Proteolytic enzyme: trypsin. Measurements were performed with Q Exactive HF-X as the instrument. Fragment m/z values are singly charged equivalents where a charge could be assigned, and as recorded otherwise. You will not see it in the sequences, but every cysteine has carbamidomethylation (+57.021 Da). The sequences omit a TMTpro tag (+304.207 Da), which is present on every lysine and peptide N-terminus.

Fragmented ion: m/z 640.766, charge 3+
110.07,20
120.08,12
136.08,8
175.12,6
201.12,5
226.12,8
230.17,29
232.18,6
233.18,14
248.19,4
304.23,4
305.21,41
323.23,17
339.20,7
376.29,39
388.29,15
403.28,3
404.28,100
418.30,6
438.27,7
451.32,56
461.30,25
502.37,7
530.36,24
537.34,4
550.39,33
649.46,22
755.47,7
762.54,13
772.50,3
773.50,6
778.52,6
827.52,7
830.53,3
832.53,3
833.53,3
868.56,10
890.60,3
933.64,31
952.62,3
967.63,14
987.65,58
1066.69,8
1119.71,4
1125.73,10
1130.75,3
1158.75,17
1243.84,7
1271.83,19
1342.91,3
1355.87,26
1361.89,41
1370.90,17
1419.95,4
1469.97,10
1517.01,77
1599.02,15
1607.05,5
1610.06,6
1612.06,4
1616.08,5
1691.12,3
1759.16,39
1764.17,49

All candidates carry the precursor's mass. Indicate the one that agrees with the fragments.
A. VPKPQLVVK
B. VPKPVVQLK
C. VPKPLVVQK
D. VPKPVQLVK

A.

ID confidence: 0.99
Ions assigned: [(451.32, "y1"), (550.39, "y2"), (649.46, "y3"), (762.54, "y4"), (890.60, "y5"), (987.65, "y6"), (1419.95, "y7"), (1517.01, "y8"), (404.28, "b1"), (933.64, "b3"), (1158.75, "b5"), (1271.83, "b6"), (1370.90, "b7"), (1469.97, "b8"), (376.29, "a1"), (1130.75, "a5"), (1243.84, "a6"), (1342.91, "a7"), (226.12, "int(PQ)"), (339.20, "int(PQL)"), (438.27, "int(PQLV)"), (502.37, "int(PK-CO)"), (530.36, "int(PK)"), (537.34, "int(PQLVV)"), (755.47, "int(PKPQ)"), (868.56, "int(PKPQL)"), (967.63, "int(PKPQLV)"), (305.21, "cleaved tag")]